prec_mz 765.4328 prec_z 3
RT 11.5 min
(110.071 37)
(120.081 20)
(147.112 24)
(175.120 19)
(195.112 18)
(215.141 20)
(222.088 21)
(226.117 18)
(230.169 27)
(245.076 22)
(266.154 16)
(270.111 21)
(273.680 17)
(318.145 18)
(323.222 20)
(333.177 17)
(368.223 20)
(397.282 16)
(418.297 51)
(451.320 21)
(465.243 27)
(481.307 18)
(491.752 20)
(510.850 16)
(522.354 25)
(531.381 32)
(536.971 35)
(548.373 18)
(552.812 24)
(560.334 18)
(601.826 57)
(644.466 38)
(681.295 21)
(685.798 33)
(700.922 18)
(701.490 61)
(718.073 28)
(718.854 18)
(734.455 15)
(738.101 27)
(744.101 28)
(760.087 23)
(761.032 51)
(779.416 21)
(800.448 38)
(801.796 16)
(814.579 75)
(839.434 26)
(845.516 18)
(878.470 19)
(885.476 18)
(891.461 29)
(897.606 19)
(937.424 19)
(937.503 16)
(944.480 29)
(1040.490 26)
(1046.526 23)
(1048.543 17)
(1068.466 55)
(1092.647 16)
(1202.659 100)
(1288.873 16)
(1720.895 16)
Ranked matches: {"(tmtpro)-LILGLM(ox)MPPAHYDAK(tmtpro)": "fairly confident", "(tmtpro)-LILGLMM(ox)PPAHYDAK(tmtpro)": "doubtful"}
Localization is not certain.
PTMs: a TMTpro tag on the N-terminus, oxidation on M6 and a TMTpro tag on K15
Formula: C93[13C]14H174N20[15N]4O26S2
Theoretical neutral mass: 2293.2824 Da
Error: -2.5 ppm
Intensity explained: 39%
Backbone bonds with an ion: 10 of 14
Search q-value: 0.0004
Protein: Annexin A6 (ANXA6, P08133)
Taxon: Homo sapiens
Precursor neutral mass: 2293.277 Da
Assigned peaks for the first candidate: 451.320: y(1); 522.354: y(2); 800.448: y(4); 937.503: y(5); 1202.659: y(8); 601.826: y(8)^2; 418.297: b(1); 531.381: b(2); 644.466: b(3); 701.490: b(4); 814.579: b(5); 1092.647: b(7); 897.606: b(6)-64; 744.101: prec-64^3; 318.145: int(GLM(ox)); 397.282: int(ILGL); 681.295: int(PPAHYD); 110.071: immonium H

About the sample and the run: Taxonomy: Homo sapiens. Sample conditions: run type: fraction series; material: spinal cord tissue; extract: high-pH reversed-phase peptide fraction; fraction: 57. Protein digestion was performed with trypsin. Mass spectrometer Orbitrap Astral, fragmentation HCD.